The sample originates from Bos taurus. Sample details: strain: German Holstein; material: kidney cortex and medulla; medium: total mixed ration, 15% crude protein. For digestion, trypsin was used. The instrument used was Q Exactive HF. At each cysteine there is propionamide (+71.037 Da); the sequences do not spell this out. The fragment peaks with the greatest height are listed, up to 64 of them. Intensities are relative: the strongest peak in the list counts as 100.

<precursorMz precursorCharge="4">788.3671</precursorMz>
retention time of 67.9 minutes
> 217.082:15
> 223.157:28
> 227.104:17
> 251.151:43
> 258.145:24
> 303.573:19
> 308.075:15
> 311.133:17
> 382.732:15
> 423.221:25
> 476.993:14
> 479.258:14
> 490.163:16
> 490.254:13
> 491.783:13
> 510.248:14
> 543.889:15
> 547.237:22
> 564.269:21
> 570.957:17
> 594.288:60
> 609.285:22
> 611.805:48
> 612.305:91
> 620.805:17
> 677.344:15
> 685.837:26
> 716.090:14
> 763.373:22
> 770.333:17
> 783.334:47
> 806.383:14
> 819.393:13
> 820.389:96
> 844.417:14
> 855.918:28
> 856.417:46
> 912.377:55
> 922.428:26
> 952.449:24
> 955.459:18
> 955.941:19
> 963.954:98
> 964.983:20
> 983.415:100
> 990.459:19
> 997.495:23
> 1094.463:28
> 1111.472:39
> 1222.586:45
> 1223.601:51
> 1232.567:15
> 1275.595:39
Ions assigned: [(423.22, "y(3)"), (609.29, "y(5)"), (783.33, "y(6)"), (912.38, "y(7)"), (983.42, "y(8)"), (1111.47, "y(9)"), (955.94, "y(17)^2"), (251.15, "b(2)"), (479.26, "b(4)"), (594.29, "b(5)"), (990.46, "b(9)"), (564.27, "b(10)^2"), (620.81, "b(11)^2"), (677.34, "b(12)^2"), (490.25, "b(13)^3"), (763.37, "b(14)^2"), (820.39, "b(15)^2"), (855.92, "b(16)^2"), (963.95, "b(18)^2"), (258.15, "y(2)-H2O"), (1094.46, "y(9)-NH3"), (547.24, "y(9)-H2O^2"), (1222.59, "b(11)-H2O"), (1223.60, "b(11)-NH3"), (611.81, "b(11)-H2O^2"), (612.31, "b(11)-NH3^2"), (223.16, "a(2)"), (217.08, "internal-TD"), (490.16, "internal-AECD"), (856.42, "b(16)^2 iso1")]
Match: HIDIDPNNAHILDGNATDLQAECDAFEK
Match confidence: very high, 99%
Molecular formula: C133H204N38O49S | Backbone bonds with an ion: 18 of 27 | From protein: Glucosamine-6-phosphate deaminase 2 (GNPDA2, Q17QL1) | Protein positions: 96-123 | Observed mass: 3149.439 Da